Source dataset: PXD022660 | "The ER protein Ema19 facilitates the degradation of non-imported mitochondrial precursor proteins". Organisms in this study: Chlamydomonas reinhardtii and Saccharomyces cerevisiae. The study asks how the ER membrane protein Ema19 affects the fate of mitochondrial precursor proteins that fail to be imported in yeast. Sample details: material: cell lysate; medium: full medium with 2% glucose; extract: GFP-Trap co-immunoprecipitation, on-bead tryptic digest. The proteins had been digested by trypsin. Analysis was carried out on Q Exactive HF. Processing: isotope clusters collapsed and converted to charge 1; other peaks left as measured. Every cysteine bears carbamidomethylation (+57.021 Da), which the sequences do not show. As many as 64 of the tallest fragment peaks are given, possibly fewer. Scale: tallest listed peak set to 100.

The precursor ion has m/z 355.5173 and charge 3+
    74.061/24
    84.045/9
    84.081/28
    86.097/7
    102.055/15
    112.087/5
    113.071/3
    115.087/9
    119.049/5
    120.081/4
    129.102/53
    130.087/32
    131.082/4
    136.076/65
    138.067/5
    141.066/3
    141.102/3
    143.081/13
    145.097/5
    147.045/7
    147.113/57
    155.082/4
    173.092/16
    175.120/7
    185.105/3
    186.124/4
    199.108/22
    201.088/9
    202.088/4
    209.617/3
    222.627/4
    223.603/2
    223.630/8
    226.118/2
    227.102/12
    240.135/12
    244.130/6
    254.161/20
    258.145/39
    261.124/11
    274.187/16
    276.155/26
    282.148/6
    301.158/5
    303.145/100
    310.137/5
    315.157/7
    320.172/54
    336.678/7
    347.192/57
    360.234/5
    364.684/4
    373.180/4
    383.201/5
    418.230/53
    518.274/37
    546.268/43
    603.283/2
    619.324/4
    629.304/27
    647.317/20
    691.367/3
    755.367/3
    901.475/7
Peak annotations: 147.113: y1 +K | 74.061: y1++ | 276.155: y2 +E | 347.192: y3 +A | 418.230: y4 +A | 209.617: y4++ | 901.475: y8 | 320.172: b2 +YR | 546.268: b4 +PE | 647.317: b5 +T | 129.102: y1-H2O | 130.087: y1-NH3 | 258.145: y2-H2O | 303.145: b2-NH3 | 629.304: b5-H2O | 315.157: b5-H2O++ | 518.274: a4 | 619.324: a5 | 115.087: internal AA-CO | 143.081: internal AA | 145.097: internal TA-CO | 155.082: internal TA-H2O | 173.092: internal TA | 199.108: internal PE-CO | 201.088: internal AE | 226.118: internal TAA-H2O | 227.102: internal PE | 244.130: internal TAA | 254.161: internal RP | 383.201: internal RPE | 84.045: imm E-H2O | 84.081: imm K-NH3 | 102.055: imm E | 112.087: imm R-NH3 | 136.076: imm Y
Suggested sequence: YRPETAAEK
Certainty: confident
Formula: C46H73N13O16 | Theoretical neutral mass: 1063.5298 Da | Explained intensity: 85% | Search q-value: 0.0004